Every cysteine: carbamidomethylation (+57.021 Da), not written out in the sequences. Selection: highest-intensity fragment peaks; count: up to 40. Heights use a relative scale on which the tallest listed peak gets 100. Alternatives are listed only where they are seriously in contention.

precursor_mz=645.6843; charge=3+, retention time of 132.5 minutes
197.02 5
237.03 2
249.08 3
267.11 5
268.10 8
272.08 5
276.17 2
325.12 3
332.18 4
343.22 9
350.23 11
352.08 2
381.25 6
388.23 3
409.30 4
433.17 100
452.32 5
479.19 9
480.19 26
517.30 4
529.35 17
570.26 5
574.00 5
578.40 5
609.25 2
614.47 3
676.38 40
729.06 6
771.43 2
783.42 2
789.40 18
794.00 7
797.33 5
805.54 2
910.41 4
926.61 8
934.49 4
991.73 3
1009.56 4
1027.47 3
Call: VLHEVATSATHLFWAPR (0.99)
Mods: none; Calculated mass: 1934.0163 Da; Explained intensity: 40%; Backbone bonds with an ion: 10 of 16; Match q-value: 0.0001; Source protein: Eukaryotic translation initiation factor eIF2A family protein (CGC20_37435, A0A3S7WUM3); Protein's organism: Leishmania donovani; Precursor neutral mass: 1934.031 Da; Stretches of unproven order: V1-H3, A6-A9, P16-R17
Assigned peaks:
197.02 5 n/a
237.03 2 n/a
249.08 3 n/a
267.11 5 n/a
268.10 8 n/a
272.08 5 y2
276.17 2 n/a
325.12 3 n/a
332.18 4 b3-H2O
343.22 9 y3
350.23 11 b3
352.08 2 n/a
381.25 6 n/a
388.23 3 n/a
409.30 4 n/a
433.17 100 n/a
452.32 5 n/a
479.19 9 b4
480.19 26 n/a
517.30 4 n/a
529.35 17 y4
570.26 5 n/a
574.00 5 b11²⁺
578.40 5 b5
609.25 2 n/a
614.47 3 n/a
676.38 40 y5
729.06 6 y13²⁺
771.43 2 y6-H2O
783.42 2 n/a
789.40 18 y6
794.00 7 n/a
797.33 5 n/a
805.54 2 n/a
910.41 4 n/a
926.61 8 y7
934.49 4 n/a
991.73 3 n/a
1009.56 4 b10
1027.47 3 y8

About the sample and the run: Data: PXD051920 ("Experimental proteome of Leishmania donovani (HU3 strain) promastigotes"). The biological source of the sample is Leishmania donovani. Experimental condition: strain: HU3; material: promastigote cells; time: mid-logarithmic growth phase; medium: RPMI with 10% fetal bovine serum and hemin. Proteins were cut into peptides with trypsin. The instrument used was LTQ Orbitrap Velos. MS2 resolution: low (0.5 m/z tolerance).